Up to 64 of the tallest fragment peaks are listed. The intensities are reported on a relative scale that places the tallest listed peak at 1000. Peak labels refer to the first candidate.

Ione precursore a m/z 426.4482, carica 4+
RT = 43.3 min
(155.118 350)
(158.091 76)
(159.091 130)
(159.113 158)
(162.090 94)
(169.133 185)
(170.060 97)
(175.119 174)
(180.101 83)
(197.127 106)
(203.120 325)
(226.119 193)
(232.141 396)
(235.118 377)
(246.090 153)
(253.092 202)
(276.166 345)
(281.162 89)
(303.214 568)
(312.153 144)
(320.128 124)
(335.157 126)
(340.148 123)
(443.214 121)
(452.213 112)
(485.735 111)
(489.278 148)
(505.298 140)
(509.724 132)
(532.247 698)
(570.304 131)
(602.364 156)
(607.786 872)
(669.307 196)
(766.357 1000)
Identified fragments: y1-NH3 = 158.091, int PV-CO = 169.133, y1 = 175.119, int PV = 197.127, b3-H2O = 226.119, y2 = 232.141, int HP = 235.118, int MN = 246.090, int DH = 253.092, int PVD = 312.153, y7^2+ = 335.157, y9^2+ = 452.213, y10^2+ = 509.724, y6 = 532.247, y12^2+ = 607.786, y7 = 669.307, y8 = 766.357
Leading candidate: GSVMNPVDHPHGGGEGR (prob. 0.99)
Modified residues: none; Matched intensity: 61%; Bonds covered: 8 of 16; Measured neutral mass: 1701.764 Da

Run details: Hand-picked colonies rinsed in filtered seawater, collected on 0.2 µm filters and flash frozen; SDS protein extraction, tube-gel trypsin digestion; 4 h C18 nanoLC gradient on a Q Exactive HF, MS1 m/z 380-1280, data-dependent acquisition. The sample: organism: Trichodesmium; material: colonies of mixed morphology; setting: open ocean surface, subtropical Atlantic; extract: SDS protein extract, tryptic digest. The digest was prepared with trypsin. Note that the instrument was Q Exactive HF.